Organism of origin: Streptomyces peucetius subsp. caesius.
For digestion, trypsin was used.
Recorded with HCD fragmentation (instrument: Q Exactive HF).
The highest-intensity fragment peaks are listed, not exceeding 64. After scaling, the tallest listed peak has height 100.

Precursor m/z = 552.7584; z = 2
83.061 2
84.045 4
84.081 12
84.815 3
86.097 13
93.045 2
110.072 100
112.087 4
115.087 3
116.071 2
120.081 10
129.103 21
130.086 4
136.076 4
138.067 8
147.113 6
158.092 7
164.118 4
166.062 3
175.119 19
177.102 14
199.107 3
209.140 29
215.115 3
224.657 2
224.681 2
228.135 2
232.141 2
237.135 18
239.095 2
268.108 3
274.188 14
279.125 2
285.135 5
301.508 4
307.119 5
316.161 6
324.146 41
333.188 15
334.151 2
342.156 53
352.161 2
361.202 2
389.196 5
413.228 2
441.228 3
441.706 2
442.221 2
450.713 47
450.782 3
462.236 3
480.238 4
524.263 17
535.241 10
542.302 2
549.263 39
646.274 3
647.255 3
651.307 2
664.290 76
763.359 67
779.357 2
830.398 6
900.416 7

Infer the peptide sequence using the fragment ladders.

The uncharged mass of the precursor at m/z 552.7584 (2+) is 1103.502 Da.

For the y series, read from the C-terminus and start from water plus a proton (19.018):
y1 175.119: +156.101 = R
y2 232.141: +57.022 = G
y3 333.188: +101.047 = T
y5 549.263: +216.075 = a gap that fits D + T, or E + S (order open)
y6 664.290: +115.027 = D
y7 763.359: +99.069 = V
y8 900.416: +137.057 = H
Whole peptide (MH+) minus the last y ion: 204.09 = a gap that fits F + G (order open)

b ladder from the N-terminus, baseline proton = 1.007:
b? 342.156: +341.149 = a gap that this step does not resolve
b? 441.228: +99.072 = V

From these steps alone: [204.09]HVD[216.075]TGR.

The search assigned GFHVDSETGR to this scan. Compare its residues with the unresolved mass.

The gap of 204.09 is GF, calculated 204.090.
The gap of 216.075 is SE, calculated 216.075.
Calculated mass 1103.500 Da; observed 1103.502 Da.

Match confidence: 99%
Peaks accounted for: immonium E-H2O at 84.045, immonium H at 110.072, immonium R-NH3 at 112.087, immonium F at 120.081, y1-NH3+ at 158.092, y1+ at 175.119, a2+ at 177.102, internal-HV-CO at 209.140, y2-NH3+ at 215.115, y2+ at 232.141, internal-HV at 237.135, internal-FH at 285.135, y3-NH3+ at 316.161, b3-H2O+ at 324.146, y3+ at 333.188, b3+ at 342.156, internal-HVD at 352.161, a4+ at 413.228, b4+ at 441.228, y8-H2O++ at 441.706, y8++ at 450.713, y5+ at 549.263, y6-H2O+ at 646.274, y6+ at 664.290, y7+ at 763.359, y8+ at 900.416